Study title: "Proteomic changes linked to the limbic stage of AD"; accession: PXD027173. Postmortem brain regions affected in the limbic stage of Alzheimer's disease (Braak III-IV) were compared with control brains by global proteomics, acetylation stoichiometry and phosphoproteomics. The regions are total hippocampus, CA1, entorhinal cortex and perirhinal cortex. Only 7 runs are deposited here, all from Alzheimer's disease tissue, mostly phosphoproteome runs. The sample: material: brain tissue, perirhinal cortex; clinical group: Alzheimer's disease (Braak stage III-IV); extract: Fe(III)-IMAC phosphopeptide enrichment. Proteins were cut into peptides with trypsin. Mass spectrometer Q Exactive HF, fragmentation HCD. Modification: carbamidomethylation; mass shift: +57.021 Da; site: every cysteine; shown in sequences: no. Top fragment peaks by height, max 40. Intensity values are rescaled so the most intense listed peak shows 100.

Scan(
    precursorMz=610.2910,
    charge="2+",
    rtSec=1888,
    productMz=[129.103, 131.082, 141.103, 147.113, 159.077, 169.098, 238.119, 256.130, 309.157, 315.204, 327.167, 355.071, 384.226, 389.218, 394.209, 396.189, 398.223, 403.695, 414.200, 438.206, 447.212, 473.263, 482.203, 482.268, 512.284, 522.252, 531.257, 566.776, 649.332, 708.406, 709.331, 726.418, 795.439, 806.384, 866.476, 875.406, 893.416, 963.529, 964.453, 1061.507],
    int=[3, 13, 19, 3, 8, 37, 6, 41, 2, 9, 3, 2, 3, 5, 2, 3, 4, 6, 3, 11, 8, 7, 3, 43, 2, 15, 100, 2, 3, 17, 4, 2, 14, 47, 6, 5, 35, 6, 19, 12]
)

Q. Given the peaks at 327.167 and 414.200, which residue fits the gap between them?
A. The residue matching the gap of 87.033 is serine (S), residue mass 87.032.

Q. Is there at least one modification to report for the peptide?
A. Yes, as follows: phosphorylation on S9.

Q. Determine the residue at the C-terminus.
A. Lysine, written K.

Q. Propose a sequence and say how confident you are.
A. SAPASPVQS[Phospho]PAK (secure, 99%)

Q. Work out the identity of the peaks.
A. 129.103 -> y1-H2O, 131.082 -> a2, 141.103 -> internal-AP-CO, 147.113 -> y1, 159.077 -> b2, 169.098 -> internal-AP, 238.119 -> b3-H2O, 256.130 -> b3, 309.157 -> b4-H2O, 315.204 -> y3, 327.167 -> b4, 384.226 -> y4-H3PO4, 396.189 -> b5-H2O, 398.223 -> y8-H3PO4^2, 403.695 -> y7^2, 414.200 -> b5, 438.206 -> y8-H2O^2, 447.212 -> y8^2, 482.203 -> y4, 482.268 -> y10-H3PO4^2, 512.284 -> y5-H3PO4, 522.252 -> y10-H2O^2, 531.257 -> y10^2, 566.776 -> y11^2, 708.406 -> y7-H3PO4, 709.331 -> y6, 795.439 -> y8-H3PO4, 806.384 -> y7, 866.476 -> y9-H3PO4, 875.406 -> y8-H2O, 893.416 -> y8, 963.529 -> y10-H3PO4, 964.453 -> y9, 1061.507 -> y10

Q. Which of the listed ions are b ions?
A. b2, b3, b4 and b5.

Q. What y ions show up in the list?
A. y1, y3, y4, y6, y7, y8, y9, y10 and y11.

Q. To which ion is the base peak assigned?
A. The signal at m/z 531.257 is annotated y10^2: the last 10 residues (PASPVQSPAK), charge 2+.